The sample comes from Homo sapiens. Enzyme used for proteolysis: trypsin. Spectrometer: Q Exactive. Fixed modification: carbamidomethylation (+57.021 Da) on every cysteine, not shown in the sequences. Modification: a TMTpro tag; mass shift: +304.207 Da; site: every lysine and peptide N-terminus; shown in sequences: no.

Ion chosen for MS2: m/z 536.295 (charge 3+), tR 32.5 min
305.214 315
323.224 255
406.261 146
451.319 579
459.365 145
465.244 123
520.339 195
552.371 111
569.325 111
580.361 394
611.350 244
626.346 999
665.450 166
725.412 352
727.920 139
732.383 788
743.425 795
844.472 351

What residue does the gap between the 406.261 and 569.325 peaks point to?
The residue mass of tyrosine (Y) is 163.063, which matches the gap of 163.064.

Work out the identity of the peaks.
305.214 [intact tag] | 406.261 [b1] | 451.319 [y1] | 569.325 [b2] | 580.361 [y2] | 626.346 [b3] | 725.412 [y3-H2O] | 743.425 [y3] | 844.472 [y4]

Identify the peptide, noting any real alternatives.
- TYGHTYEK (confidence 0.99)